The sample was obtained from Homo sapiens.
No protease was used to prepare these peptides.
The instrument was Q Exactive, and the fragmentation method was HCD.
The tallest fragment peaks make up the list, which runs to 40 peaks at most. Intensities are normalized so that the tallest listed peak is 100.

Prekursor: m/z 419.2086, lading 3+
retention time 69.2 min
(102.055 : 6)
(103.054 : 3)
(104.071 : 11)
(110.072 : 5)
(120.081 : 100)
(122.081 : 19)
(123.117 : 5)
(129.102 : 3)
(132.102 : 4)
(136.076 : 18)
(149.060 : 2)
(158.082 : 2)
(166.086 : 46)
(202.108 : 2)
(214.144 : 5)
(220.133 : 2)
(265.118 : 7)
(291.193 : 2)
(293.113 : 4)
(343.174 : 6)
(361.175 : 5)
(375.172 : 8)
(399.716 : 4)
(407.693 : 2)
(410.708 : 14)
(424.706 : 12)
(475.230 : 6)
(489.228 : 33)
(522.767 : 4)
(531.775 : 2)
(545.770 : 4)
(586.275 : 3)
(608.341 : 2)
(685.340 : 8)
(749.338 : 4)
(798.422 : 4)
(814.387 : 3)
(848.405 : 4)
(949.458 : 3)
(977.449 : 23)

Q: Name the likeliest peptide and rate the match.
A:
1) YEHRYVELF | confident

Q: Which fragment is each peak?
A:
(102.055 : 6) [imm. E]
(103.054 : 3) [?]
(104.071 : 11) [?]
(110.072 : 5) [imm. H]
(120.081 : 100) [imm. F]
(122.081 : 19) [?]
(123.117 : 5) [?]
(129.102 : 3) [?]
(132.102 : 4) [?]
(136.076 : 18) [imm. Y]
(149.060 : 2) [?]
(158.082 : 2) [?]
(166.086 : 46) [y1]
(202.108 : 2) [?]
(214.144 : 5) [?]
(220.133 : 2) [?]
(265.118 : 7) [a2]
(291.193 : 2) [?]
(293.113 : 4) [b2]
(343.174 : 6) [?]
(361.175 : 5) [?]
(375.172 : 8) [b5++]
(399.716 : 4) [?]
(407.693 : 2) [?]
(410.708 : 14) [?]
(424.706 : 12) [b6++]
(475.230 : 6) [?]
(489.228 : 33) [b7++]
(522.767 : 4) [?]
(531.775 : 2) [?]
(545.770 : 4) [b8++]
(586.275 : 3) [b4]
(608.341 : 2) [?]
(685.340 : 8) [?]
(749.338 : 4) [b5]
(798.422 : 4) [?]
(814.387 : 3) [?]
(848.405 : 4) [b6]
(949.458 : 3) [a7]
(977.449 : 23) [b7]

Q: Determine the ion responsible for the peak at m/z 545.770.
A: m/z 545.770 corresponds to b8++, i.e. the first 8 residues (YEHRYVEL), charge 2+.

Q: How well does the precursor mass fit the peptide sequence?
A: Expected m/z 419.2084; deviation +0.5 ppm.

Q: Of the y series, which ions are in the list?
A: y1.

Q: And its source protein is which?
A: Heterogeneous nuclear ribonucleoprotein H (HNRNPH1, P31943), residues 372 to 380.